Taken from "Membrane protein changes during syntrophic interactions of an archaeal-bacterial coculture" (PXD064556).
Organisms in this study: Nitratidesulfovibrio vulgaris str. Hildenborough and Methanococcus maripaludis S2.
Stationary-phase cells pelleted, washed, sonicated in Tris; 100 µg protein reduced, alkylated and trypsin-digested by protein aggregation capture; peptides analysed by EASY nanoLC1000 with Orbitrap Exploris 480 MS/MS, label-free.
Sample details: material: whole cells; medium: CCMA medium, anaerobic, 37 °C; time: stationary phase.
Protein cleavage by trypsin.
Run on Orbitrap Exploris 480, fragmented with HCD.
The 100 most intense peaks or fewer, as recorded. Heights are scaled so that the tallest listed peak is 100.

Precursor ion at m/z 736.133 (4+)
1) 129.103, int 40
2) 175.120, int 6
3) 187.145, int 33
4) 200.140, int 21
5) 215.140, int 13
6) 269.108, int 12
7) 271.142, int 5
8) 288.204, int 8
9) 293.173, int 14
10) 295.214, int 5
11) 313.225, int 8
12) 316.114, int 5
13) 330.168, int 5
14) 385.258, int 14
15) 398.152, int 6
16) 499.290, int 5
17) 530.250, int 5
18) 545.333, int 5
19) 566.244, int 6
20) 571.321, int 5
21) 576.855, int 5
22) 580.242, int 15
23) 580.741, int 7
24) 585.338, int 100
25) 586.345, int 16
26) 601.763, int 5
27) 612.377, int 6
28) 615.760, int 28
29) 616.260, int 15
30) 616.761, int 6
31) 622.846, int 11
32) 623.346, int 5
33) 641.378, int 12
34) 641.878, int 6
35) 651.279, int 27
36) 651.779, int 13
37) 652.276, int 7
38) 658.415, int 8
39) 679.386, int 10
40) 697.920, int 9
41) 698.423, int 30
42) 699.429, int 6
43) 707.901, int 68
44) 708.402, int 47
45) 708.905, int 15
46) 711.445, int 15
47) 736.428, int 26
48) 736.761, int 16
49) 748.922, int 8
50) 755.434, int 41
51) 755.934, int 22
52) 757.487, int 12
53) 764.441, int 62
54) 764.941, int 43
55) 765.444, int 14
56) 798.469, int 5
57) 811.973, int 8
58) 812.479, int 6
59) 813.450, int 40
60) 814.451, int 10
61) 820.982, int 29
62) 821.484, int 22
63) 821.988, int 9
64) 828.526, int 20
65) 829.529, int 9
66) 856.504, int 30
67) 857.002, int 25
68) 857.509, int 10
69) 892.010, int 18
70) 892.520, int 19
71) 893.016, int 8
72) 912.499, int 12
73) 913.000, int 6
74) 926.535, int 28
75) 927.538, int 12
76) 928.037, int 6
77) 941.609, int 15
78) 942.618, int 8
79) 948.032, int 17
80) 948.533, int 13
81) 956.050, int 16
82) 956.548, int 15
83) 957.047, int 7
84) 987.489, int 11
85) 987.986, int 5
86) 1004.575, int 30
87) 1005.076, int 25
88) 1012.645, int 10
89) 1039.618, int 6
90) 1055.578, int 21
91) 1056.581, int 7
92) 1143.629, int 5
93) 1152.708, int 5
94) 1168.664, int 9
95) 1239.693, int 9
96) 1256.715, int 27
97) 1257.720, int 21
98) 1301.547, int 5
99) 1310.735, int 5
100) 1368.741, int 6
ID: MHEMKGDMAGAAAILGLFAALGERDLPR - near certain
Elemental formula: C127H209N37O37S3 | Calculated mass: 2940.4772 Da | Explained intensity: 43% | Bonds covered: 12 of 27 | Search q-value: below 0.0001 | Protein match: Probable cytosol aminopeptidase (pepA, Q72F03) | Position in protein: 288-315 | Organism: Nitratidesulfovibrio vulgaris
Interpreted peaks: 707.901: y(13) 2+, 764.441: y(14) 2+, 708.402: y(13) 2+ isotope, 764.941: y(14) 2+ isotope, 755.434: y(14)-H2O 2+, 856.504: y(16) 2+, 820.982: y(15) 2+, 615.760: b(12) 2+, 651.279: b(13) 2+, 857.002: y(16) 2+ isotope, 755.934: y(14)-H2O 2+ isotope, 821.484: y(15) 2+ isotope, 956.050: y(19) 2+, 956.548: y(19) 2+ isotope, 580.242: b(11) 2+, 708.905: y(13) 2+ 2nd isotope, 616.260: b(12) 2+ isotope, 385.258: y(3), 765.444: y(14) 2+ 2nd isotope, 651.779: b(13) 2+ isotope, 269.108: b(2), 622.846: y(11) 2+, 857.509: y(16) 2+ 2nd isotope, 679.386: y(12) 2+, 821.988: y(15) 2+ 2nd isotope, 811.973: y(15)-H2O 2+, 580.741: b(11) 2+ isotope, 957.047: y(19) 2+ 2nd isotope, 652.276: b(13) 2+ 2nd isotope, 616.761: b(12) 2+ 2nd isotope, 175.120: y(1), 812.479: y(15)-H2O 2+ isotope, 398.152: b(3), 623.346: y(11) 2+ isotope, 271.142: int(AGAA), 1301.547: b(13)
Probable second peptide in the scan: AKLADLVKEALELDIPAELR, charge 3, m/z 736.43; its peaks: 200.140: b(2), 288.204: y(2), 313.225: b(3), 499.290: b(5), 585.338: y(5), 612.377: b(6), 698.423: y(6), 711.445: b(7), 813.450: y(7), 926.535: y(8), 1039.618: b(10), 1055.578: y(9), 1152.708: b(11), 1168.664: y(10), 1368.741: y(12)